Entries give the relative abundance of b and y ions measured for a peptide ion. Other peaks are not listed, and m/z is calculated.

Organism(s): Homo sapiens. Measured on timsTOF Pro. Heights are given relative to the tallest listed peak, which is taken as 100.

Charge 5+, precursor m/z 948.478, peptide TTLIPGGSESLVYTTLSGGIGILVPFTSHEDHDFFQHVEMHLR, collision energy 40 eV
316.187	88 [b(3)]
429.271	66 [b(4)]
685.345	43 [y(5)]
727.398	62 [b(8)]
784.413	69 [y(6)]
798.380	36 [y(12)++]
856.441	22 [b(9)]
921.472	56 [y(7)]
1155.626	42 [b(12)]
1156.519	75 [y(18)++]
1205.045	100 [y(19)++]
1254.579	12 [y(20)++]
1311.121	53 [y(21)++]
1318.689	51 [b(13)]
1343.668	62 [y(10)]
1396.174	37 [y(23)++]
1609.796	9 [y(28)++]

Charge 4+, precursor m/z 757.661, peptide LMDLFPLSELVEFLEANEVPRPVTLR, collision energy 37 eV
288.203	39 [y(2)]
360.159	34 [b(3)]
590.844	64 [y(10)++]
620.311	66 [b(5)]
626.362	80 [y(11)++]
690.883	60 [y(12)++]
747.425	60 [y(13)++]
820.960	22 [y(14)++]
885.481	60 [y(15)++]
935.015	36 [y(16)++]
1046.523	100 [b(9)]
1056.078	50 [y(18)++]
1099.594	48 [y(19)++]
1159.607	36 [b(10)]

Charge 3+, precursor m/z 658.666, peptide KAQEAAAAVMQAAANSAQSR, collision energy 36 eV
371.198	65 [b(8)++]
420.732	39 [b(9)++]
438.220	26 [y(9)++]
457.241	17 [b(4)]
461.247	31 [y(4)]
486.253	100 [b(10)++]
548.279	32 [y(5)]
550.282	60 [b(11)++]
585.800	37 [b(12)++]
599.315	19 [b(6)]
662.322	38 [y(6)]
670.352	30 [b(7)]
733.359	23 [y(7)]
741.389	24 [b(8)]
804.396	46 [y(8)]
840.457	27 [b(9)]
875.433	21 [y(9)]
1003.492	9 [y(10)]
1134.532	22 [y(11)]

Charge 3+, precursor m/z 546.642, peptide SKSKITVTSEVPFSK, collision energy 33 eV
372.734	90 [b(7)++]
381.213	64 [y(3)]
478.266	69 [y(4)]
497.266	33 [y(9)++]
544.345	60 [b(5)]
577.334	58 [y(5)]
645.393	100 [b(6)]
706.377	48 [y(6)]
894.457	17 [y(8)]
993.525	49 [y(9)]
1061.584	88 [b(10)]

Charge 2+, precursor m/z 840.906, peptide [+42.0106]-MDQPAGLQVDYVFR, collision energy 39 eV
584.319	39 [y(4)]
642.255	100 [b(6)]
699.346	20 [y(5)]
798.414	35 [y(6)]
926.473	59 [y(7)]
1039.557	7 [y(8)]
1096.579	48 [y(9)]
1264.668	16 [y(11)]

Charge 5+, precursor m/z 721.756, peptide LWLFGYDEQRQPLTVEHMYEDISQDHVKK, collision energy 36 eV
300.171	100 [b(2)]
511.335	51 [y(4)]
626.362	55 [y(5)]
681.338	25 [y(11)++]
746.859	76 [y(12)++]
815.388	90 [y(13)++]
841.453	93 [y(7)]
879.909	92 [y(14)++]
954.537	75 [y(8)]
979.967	39 [y(16)++]
1036.510	39 [y(17)++]
1198.606	40 [y(10)]
1268.602	97 [b(20)++]
1361.670	45 [y(11)]

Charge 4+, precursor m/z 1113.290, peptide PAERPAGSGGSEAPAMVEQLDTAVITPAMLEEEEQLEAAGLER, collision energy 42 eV
304.162	53 [y(2)]
417.246	25 [y(3)]
454.241	51 [b(4)]
474.267	76 [y(4)]
545.304	42 [y(5)]
558.288	100 [y(10)++]
584.273	56 [b(13)++]
616.341	67 [y(6)]
668.318	12 [b(15)++]
687.331	59 [y(12)++]
733.838	64 [b(16)++]
745.384	70 [y(7)]
858.468	45 [y(8)]
911.923	94 [b(19)++]
968.465	77 [b(20)++]
1025.979	45 [b(21)++]
1076.502	47 [b(22)++]
1112.021	34 [b(23)++]
1115.569	29 [y(10)]
1161.555	6 [b(24)++]
1167.539	6 [b(13)]
1218.097	49 [b(25)++]
1268.621	24 [b(26)++]
1335.629	38 [b(15)]
1373.654	12 [y(12)]